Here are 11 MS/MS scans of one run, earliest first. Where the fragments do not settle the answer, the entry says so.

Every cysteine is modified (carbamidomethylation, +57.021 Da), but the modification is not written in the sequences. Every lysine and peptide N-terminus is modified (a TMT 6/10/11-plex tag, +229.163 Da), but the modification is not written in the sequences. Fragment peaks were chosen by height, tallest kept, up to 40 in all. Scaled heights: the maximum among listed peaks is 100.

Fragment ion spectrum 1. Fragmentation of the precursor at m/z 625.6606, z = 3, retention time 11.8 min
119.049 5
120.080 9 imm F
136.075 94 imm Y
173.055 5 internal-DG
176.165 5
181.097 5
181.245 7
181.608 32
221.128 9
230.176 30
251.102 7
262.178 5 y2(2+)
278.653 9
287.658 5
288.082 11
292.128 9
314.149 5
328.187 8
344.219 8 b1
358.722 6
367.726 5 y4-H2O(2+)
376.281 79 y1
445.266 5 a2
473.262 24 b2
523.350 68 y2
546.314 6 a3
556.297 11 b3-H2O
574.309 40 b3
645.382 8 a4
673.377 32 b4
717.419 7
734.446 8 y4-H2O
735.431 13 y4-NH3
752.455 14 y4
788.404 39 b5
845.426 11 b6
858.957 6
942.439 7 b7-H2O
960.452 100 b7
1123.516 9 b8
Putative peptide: NETVDGDYQTFK - high
Modified residues: only the fixed ones; Calculated mass: 1873.9464 Da; Matched intensity: 79%; Observed mass: 1873.960 Da; Specificity: one end was not made by the enzyme; Residues whose order the peaks leave open: Q9-T10

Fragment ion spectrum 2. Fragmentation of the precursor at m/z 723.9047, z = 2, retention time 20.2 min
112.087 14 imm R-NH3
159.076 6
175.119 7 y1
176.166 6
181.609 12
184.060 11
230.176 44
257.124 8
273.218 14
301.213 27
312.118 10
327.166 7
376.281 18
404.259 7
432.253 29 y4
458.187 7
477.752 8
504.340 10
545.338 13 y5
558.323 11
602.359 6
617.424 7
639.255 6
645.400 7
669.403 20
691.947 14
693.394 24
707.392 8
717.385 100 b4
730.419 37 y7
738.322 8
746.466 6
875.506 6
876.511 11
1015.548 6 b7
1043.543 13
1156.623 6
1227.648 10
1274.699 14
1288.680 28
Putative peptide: VEVCANIGTVR - very low
Observed mass: 1445.795 Da

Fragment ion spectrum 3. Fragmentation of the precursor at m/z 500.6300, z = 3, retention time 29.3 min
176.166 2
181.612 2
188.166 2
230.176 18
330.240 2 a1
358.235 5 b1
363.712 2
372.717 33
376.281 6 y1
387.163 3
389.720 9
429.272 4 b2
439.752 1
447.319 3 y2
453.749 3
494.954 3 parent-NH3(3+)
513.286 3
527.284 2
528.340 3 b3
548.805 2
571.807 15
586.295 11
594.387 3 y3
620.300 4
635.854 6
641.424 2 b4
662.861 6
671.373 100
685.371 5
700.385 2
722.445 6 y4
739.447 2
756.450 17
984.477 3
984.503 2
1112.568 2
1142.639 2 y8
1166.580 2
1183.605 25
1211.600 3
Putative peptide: QAVLDQFAK with a sodium ion in place of a proton (+21.982 Da); the site is not settled - low
Observed mass: 1498.868 Da

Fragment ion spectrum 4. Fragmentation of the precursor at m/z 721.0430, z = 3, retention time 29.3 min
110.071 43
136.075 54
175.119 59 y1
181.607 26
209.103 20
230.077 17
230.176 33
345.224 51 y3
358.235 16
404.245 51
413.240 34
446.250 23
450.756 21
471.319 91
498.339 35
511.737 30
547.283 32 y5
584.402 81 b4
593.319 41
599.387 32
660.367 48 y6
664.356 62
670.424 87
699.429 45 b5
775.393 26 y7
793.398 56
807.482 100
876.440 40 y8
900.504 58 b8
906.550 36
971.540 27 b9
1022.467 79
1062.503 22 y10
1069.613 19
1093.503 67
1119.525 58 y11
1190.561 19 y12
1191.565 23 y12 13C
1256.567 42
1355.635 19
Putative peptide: AGLIN(deam)SGGAAGGETDLSDAVR - high
Modified residues: deamidation on N5; Calculated mass: 2160.0861 Da; Matched intensity: 34%; Observed mass: 2160.107 Da; Residues whose order the peaks leave open: A1-I4, S6-G8, G12-E13, S17-D18, A19-V20

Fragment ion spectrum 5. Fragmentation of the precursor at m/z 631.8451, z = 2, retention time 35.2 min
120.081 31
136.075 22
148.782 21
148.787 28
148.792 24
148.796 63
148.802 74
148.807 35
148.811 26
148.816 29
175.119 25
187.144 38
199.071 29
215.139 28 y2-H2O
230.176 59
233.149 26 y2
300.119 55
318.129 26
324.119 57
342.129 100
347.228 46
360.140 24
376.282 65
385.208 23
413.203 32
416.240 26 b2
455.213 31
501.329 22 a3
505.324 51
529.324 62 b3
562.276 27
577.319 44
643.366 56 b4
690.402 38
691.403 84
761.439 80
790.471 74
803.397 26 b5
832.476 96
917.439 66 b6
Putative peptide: EGINCNLTL - fairly high
Modified residues: only the fixed ones; Calculated mass: 1261.6539 Da; Matched intensity: 18%; Observed mass: 1261.676 Da; Specificity: one end was not made by the enzyme; Residues whose order the peaks leave open: E1-G2, T8-L9

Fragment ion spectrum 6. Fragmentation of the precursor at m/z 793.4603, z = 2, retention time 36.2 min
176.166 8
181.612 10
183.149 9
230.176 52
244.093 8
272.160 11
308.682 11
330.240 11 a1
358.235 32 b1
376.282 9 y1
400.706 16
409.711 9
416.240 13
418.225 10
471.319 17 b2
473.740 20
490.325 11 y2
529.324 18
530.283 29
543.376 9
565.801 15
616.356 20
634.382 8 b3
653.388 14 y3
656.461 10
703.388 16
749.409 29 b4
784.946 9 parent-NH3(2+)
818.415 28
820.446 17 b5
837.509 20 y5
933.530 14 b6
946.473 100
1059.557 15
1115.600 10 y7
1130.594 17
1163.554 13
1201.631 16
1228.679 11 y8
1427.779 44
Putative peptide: QLYDALYNK - high
Modified residues: only the fixed ones; Calculated mass: 1584.8917 Da; Matched intensity: 29%; Observed mass: 1584.906 Da; Specificity: one end was not made by the enzyme; Residues whose order the peaks leave open: none

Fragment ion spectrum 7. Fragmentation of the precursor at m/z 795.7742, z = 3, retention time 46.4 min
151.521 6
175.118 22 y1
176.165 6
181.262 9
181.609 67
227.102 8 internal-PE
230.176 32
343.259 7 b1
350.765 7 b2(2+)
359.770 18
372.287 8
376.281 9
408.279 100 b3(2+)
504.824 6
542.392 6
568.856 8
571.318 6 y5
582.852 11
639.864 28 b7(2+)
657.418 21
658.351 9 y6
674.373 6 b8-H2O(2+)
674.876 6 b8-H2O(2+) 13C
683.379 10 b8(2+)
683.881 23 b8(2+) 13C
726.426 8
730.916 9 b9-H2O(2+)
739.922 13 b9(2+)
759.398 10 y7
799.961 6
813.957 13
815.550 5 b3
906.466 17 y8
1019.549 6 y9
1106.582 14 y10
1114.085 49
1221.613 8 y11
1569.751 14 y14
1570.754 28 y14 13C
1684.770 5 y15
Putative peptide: LKN(deam)GYQDSLFTSPEVAR at M+1 - fairly high
Modified residues: deamidation on N3; Calculated mass: 2383.2789 Da; Matched intensity: 56%; Observed mass: 2384.301 Da (M+1 peak); Residues whose order the peaks leave open: G4-Q6, P13-A16

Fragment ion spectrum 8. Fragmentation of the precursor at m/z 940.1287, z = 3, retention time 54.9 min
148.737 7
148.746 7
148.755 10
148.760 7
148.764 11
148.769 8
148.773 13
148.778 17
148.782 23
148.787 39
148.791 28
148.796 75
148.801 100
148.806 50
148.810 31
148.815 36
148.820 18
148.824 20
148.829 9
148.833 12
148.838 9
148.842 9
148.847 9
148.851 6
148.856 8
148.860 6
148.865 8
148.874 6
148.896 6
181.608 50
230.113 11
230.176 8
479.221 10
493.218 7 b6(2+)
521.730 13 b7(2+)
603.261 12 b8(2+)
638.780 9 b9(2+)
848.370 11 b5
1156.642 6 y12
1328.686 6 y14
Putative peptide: MDEQDHGYALTGDALSQAAIAAANR - fairly high
Modified residues: only the fixed ones; Calculated mass: 2817.3555 Da; Matched intensity: 9%; Observed mass: 2817.364 Da; Specificity: one end was not made by the enzyme; Residues whose order the peaks leave open: M1-D5, L10-T11, G12-D13, A14-R25

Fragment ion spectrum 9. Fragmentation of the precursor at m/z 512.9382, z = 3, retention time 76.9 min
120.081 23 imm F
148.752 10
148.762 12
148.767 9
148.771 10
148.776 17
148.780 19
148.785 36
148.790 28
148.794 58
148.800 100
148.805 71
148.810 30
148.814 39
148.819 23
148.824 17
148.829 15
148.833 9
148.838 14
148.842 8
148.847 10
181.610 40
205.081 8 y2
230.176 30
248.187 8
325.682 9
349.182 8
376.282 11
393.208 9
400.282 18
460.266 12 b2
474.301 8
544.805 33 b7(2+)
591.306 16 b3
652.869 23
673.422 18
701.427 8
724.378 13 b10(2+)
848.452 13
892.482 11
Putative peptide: ETMILRDPFDA - low
Observed mass: 1535.793 Da

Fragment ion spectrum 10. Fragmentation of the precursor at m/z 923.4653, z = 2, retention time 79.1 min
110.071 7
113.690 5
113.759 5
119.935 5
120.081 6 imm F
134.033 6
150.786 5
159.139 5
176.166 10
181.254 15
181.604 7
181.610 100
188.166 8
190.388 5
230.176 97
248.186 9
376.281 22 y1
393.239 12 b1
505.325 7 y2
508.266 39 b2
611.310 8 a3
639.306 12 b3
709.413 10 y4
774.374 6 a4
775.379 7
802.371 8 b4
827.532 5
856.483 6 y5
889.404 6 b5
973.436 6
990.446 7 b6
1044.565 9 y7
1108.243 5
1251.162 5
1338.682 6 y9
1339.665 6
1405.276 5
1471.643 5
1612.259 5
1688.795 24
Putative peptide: YDMYSTFGFEK - high
Modified residues: only the fixed ones; Calculated mass: 1844.9061 Da; Matched intensity: 31%; Observed mass: 1844.916 Da; Specificity: one end was not made by the enzyme; Residues whose order the peaks leave open: G8-F9

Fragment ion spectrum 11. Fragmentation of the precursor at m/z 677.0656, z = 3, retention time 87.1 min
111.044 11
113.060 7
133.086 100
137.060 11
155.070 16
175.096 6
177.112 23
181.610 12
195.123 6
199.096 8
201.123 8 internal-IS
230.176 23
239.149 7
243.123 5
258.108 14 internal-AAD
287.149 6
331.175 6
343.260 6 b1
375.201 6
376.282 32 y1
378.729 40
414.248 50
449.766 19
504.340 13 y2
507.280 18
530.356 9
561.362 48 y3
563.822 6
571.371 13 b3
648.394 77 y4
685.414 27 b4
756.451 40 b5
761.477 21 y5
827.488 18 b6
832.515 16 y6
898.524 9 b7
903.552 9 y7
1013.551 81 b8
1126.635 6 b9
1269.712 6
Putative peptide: LLDNAAADLAAISGQK - high
Modified residues: only the fixed ones; Calculated mass: 2028.1621 Da; Matched intensity: 52%; Observed mass: 2028.175 Da; Residues whose order the peaks leave open: L2-D3

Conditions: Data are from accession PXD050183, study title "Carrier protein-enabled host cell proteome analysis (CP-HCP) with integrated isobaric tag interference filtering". Organism of origin: Escherichia coli. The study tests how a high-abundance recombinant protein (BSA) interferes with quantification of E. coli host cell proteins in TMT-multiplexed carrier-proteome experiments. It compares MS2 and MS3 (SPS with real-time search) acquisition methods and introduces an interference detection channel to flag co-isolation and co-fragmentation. Sample conditions: strain: DH5-alpha; material: cell lysate digest; medium: LB broth. The peptides come from proteins digested with trypsin. The instrument in this experiment was Orbitrap Fusion; ions were fragmented by HCD.